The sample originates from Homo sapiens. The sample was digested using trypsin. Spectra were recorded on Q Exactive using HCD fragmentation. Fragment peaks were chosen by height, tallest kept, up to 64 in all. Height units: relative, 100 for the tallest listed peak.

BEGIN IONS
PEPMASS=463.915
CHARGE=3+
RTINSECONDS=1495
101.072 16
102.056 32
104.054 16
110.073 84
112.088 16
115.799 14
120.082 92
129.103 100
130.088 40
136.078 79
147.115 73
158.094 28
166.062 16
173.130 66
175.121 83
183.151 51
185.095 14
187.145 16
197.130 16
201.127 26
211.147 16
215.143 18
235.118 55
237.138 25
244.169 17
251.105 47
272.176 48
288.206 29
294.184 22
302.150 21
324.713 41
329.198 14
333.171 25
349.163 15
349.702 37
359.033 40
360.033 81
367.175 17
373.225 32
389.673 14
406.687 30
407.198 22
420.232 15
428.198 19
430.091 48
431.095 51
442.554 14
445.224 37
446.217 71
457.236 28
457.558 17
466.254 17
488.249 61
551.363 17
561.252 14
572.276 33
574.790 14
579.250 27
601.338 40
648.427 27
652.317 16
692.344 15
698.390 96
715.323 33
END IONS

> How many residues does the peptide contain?
12 amino acid residues.

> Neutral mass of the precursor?
Using (m/z − 1.00728) × 3, the mass is 1388.723 Da.

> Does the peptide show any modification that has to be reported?
None.

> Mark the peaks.
y1 175.121
y2 272.176
y3 373.225
y4 488.249
y5 601.338
y6 698.390
y6^2 349.702
b5 579.250
b6 692.344
y1-NH3 158.094
b5-H2O 561.252
a2 185.095
int. HQT-H2O 349.163
int. HQT 367.175
immonium Q 101.072
immonium H 110.073
immonium R-NH3 112.088

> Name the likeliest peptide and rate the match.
{"DPHQTLPLDTPR": "99%"}